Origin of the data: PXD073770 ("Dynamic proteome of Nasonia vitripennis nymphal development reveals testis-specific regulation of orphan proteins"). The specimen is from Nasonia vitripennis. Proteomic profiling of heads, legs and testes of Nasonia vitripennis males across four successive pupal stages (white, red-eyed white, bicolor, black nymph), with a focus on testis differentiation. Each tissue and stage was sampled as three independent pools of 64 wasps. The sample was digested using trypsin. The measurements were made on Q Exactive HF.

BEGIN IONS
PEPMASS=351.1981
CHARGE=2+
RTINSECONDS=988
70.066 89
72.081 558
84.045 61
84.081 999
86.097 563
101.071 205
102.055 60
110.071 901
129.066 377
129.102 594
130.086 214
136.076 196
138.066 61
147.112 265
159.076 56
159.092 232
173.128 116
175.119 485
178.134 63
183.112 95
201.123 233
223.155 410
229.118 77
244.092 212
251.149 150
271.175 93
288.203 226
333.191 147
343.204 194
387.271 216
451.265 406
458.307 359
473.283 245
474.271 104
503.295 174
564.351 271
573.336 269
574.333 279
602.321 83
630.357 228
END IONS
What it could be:
#1 AGDAVIR (0.90)
Molecular formula: C29H52N10O10; Calculated monoisotopic mass: 700.3868 Da; Mass error: -7.3 ppm; Backbone bonds with an ion: 6 of 6; Order not shown by the fragments: none
Peak annotations:
175.119 y1
288.203 y2
387.271 y3
458.307 y4
573.336 y5
630.357 y6
129.066 b2
244.092 b3
271.175 y2-NH3
101.071 a2
72.081 immonium V
86.097 immonium L/I